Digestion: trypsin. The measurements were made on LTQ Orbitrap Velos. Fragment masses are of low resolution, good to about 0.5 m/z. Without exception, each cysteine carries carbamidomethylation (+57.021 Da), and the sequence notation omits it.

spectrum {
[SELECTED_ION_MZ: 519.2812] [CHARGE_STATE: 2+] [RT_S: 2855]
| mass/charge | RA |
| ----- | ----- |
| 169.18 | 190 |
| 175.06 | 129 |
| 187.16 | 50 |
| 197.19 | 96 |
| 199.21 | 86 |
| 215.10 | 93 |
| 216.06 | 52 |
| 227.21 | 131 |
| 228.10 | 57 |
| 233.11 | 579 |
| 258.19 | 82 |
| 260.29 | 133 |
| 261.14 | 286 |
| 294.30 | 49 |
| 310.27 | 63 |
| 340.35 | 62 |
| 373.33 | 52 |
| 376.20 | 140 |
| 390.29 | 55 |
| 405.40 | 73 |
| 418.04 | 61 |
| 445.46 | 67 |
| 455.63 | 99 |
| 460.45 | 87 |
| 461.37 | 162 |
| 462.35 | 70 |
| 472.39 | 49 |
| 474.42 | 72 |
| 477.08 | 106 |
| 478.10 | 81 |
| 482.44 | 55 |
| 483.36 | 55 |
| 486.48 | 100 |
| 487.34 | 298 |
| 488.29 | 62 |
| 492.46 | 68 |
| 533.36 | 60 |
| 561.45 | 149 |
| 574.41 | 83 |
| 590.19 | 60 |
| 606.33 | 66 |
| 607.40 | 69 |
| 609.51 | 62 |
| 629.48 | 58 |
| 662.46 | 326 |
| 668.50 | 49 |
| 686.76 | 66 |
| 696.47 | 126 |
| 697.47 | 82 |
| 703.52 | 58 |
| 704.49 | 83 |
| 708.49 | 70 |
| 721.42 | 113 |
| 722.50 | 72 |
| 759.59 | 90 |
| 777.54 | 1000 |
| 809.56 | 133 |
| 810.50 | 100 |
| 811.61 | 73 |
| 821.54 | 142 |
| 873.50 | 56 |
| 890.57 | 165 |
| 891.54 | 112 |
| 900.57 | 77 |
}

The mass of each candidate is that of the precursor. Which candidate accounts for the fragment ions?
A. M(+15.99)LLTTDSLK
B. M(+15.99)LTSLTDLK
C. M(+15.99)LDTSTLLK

Answer: C

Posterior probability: 99%
Ions assigned: {"y2": 260.29, "y3": 373.33, "y4": 474.42, "y5": 561.45, "y6": 662.46, "y7": 777.54, "y8": 890.57, "b2": 261.14, "b3": 376.20, "a2": 233.11}